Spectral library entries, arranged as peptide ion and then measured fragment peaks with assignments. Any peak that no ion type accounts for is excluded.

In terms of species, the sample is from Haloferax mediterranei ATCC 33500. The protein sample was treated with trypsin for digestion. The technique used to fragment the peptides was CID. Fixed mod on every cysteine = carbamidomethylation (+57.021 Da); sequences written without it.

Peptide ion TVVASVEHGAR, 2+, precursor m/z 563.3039
(925.477;33) [y9]
(826.415;51) [y8]
(755.372;25) [y7]
(668.353;9) [y6]
(554.296;18) [precursor-H2O++]
(463.242;14) [y9++]
(440.234;10) [y4]
(404.708;19) [y8-H2O++]
(378.184;19) [y7++]
(371.226;10) [b4]
(300.188;11) [b3]
(201.122;100) [b2]
(175.121;34) [y1]
(173.127;51) [a2]
Probability correct: 0.99

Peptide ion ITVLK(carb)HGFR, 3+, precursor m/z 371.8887
(800.464;6) [y6]
(687.373;6) [y5]
(516.262;13) [y4]
(500.787;20) [y8++]
(450.257;5) [y7++]
(441.752;15) [y7-NH3++]
(400.734;6) [y6++]
(215.137;16) [b2]
(213.160;7) [internal VL]
(201.121;18) [internal TV]
(187.144;13) [a2]
(175.119;6) [y1]
(86.096;100) [L/I immonium]
Probability correct: 0.90

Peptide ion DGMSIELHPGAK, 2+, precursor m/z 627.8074
(951.529;27) [y9]
(883.392;16) [b8]
(864.495;14) [y8]
(751.399;34) [y7]
(633.248;16) [b6]
(541.790;29) [y10++]
(509.281;25) [y5]
(476.261;14) [y9++]
(391.123;31) [b4]
(372.222;23) [y4]
(218.152;19) [y2]
(147.113;20) [y1]
(104.053;100) [M immonium]
Probability correct: 0.90

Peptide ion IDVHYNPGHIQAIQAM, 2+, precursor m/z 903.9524
(1458.762;35) [b13]
(1345.648;16) [b12]
(1274.612;22) [b11]
(1179.586;28) [y11]
(1146.564;22) [b10]
(1065.545;33) [y10]
(1033.478;18) [b9]
(895.443;36) [precursor-NH3++]
(829.426;89) [b15++]
(793.909;100) [b14++]
(789.893;28) [y14++]
(774.415;21) [y7]
(742.349;35) [b6]
(740.362;21) [y13++]
(729.875;56) [b13++]
(673.334;65) [b12++]
(628.302;68) [b5]
(533.279;18) [y5]
(441.244;18) [internal QAIQ]
(349.152;56) [y3]
(332.124;22) [y3-NH3]
(331.139;25) [y3-H2O]
(242.148;23) [internal IQ]
(150.058;45) [y1]
Probability correct: 0.99